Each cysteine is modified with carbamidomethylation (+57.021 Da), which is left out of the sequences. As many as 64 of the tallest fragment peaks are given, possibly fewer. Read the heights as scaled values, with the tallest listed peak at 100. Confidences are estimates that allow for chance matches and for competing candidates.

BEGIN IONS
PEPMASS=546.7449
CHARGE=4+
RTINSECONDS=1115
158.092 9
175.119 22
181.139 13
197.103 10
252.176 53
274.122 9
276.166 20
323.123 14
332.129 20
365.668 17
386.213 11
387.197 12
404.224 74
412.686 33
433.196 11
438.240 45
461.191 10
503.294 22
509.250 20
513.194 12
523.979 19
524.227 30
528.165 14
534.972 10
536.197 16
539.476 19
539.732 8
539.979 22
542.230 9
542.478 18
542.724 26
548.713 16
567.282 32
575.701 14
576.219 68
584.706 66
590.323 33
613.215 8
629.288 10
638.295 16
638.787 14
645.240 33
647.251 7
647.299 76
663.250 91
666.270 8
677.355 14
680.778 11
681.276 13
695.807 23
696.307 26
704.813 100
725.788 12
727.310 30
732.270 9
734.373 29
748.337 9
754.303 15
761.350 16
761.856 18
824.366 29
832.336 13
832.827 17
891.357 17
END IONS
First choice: GRSCDSLN[+0.9840]NRCEGSSVQTR (confidence 99%)
PTMs: deamidation on N8 | Chemical formula: C81H138N32O35S2 | Precursor mass error: +2.8 ppm | Matched intensity: 57% | Cleavages seen: 12 of 18 | Protein: Thrombospondin-1 (THBS1, P07996) | Position in protein: 403-421 | Observed mass: 2182.950 Da | Residues whose order the peaks leave open: G1-C4, N9-E12
Fragment matches:
704.813: y12 2+
663.250: b6
647.299: y11 2+
404.224: y3
576.219: b5
645.240: b6-H2O
590.323: y5
734.373: y7
696.307: y12-NH3 2+
695.807: y12-H2O 2+
175.119: y1
503.294: y4
332.129: b6 2+
276.166: y2
761.856: y13 2+ iso1
832.827: b15-NH3 2+
891.357: b8
761.350: y13 2+
638.295: y11-H2O 2+
754.303: b13 2+
323.123: b6-H2O 2+
638.787: y11-NH3 2+
677.355: y6
832.336: b15-H2O 2+
387.197: y3-NH3
725.788: b12 2+
433.196: a4
386.213: y3-H2O
461.191: b4
197.103: b2-NH3
158.092: y1-NH3

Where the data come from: The biological source of the sample is Homo sapiens. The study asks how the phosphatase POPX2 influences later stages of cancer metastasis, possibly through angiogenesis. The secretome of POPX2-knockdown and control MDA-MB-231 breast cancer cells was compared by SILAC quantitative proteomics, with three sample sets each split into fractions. The sample: strain: MDA-MB-231; material: conditioned medium (secretome); method: SILAC, Q Exactive. Digestion of the proteins employed trypsin. The technique used to fragment the peptides was HCD.